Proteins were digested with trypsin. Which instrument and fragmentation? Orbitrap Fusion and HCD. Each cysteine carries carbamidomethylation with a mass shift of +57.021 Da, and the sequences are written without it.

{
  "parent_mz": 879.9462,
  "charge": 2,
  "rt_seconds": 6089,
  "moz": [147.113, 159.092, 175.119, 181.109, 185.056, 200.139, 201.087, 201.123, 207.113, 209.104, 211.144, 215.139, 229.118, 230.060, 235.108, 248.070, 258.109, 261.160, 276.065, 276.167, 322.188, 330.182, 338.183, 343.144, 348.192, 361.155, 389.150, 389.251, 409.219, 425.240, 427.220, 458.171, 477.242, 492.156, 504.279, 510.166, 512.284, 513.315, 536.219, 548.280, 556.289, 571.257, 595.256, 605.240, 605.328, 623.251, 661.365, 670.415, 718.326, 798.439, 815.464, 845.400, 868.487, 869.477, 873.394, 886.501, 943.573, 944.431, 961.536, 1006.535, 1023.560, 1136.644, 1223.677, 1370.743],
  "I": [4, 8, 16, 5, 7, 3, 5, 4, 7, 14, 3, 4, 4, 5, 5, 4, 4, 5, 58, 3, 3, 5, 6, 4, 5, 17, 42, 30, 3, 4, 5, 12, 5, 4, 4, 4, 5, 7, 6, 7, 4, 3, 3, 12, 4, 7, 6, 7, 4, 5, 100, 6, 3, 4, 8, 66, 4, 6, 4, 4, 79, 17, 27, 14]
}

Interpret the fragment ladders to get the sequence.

The neutral mass calculated from the precursor m/z 879.9462 and charge 2+ is 1757.878 Da.

Reading from the C-terminal end, the y series starts at water plus a proton (19.018):
y1 175.119: +156.101 = R
y2 276.167: +101.048 = T
y3 389.251: +113.084 = L/I
y4 504.279: +115.028 = D
y5 605.328: +101.049 = T
y7 815.464: +210.136 = a gap that could be L/I + P
y8 886.501: +71.037 = A
y9 1023.560: +137.059 = H
y10 1136.644: +113.084 = L/I
y11 1223.677: +87.033 = S
y12 1370.743: +147.066 = F
What is left from the last y ion to MH+: 388.14 = a gap that this step does not resolve

From the N-terminus, the b series, with one proton (1.007) as its origin:
b2 276.065: +275.058 = a gap that could be C(+57.02) + D
b3 389.150: +113.085 = L/I
b4 536.219: +147.069 = F
b5 623.251: +87.032 = S
b7 873.394: +250.143 = a gap that could be H + L/I
b8 944.431: +71.037 = A

Combined: (275.058 Da)LFSLHA(210.136 Da)TDLTR. These steps give only the mass of each gap. L is written for L/I.

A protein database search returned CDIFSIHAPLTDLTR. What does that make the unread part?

The gap of 275.058 is C(+57.02)D, calculated 275.058.
The gap of 210.136 is PL, calculated 210.137.
Total: 1757.877 Da calculated, 1757.878 Da from the precursor.

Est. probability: 99%
Ions assigned: 175.119 y1, 181.109 internal HA-CO, 201.123 internal SI, 207.113 internal FS-CO, 209.104 internal HA, 211.144 internal PL, 215.139 internal LT, 229.118 internal DI, 235.108 internal FS, 248.070 a2, 261.160 internal IF, 276.065 b2, 276.167 y2, 322.188 internal IHA, 330.182 internal IFS-H2O, 338.183 internal SIH, 348.192 internal IFS, 361.155 a3, 389.150 b3, 389.251 y3, 409.219 internal SIHA, 427.220 internal PLTD, 504.279 y4, 512.284 y9²⁺, 536.219 b4, 595.256 a5, 605.240 b5-H2O, 605.328 y5, 623.251 b5, 718.326 b6-H2O, 798.439 y7-NH3, 815.464 y7, 845.400 a7, 868.487 y8-H2O, 869.477 y8-NH3, 873.394 b7, 886.501 y8, 944.431 b8, 1006.535 y9-NH3, 1023.560 y9, 1136.644 y10, 1223.677 y11, 1370.743 y12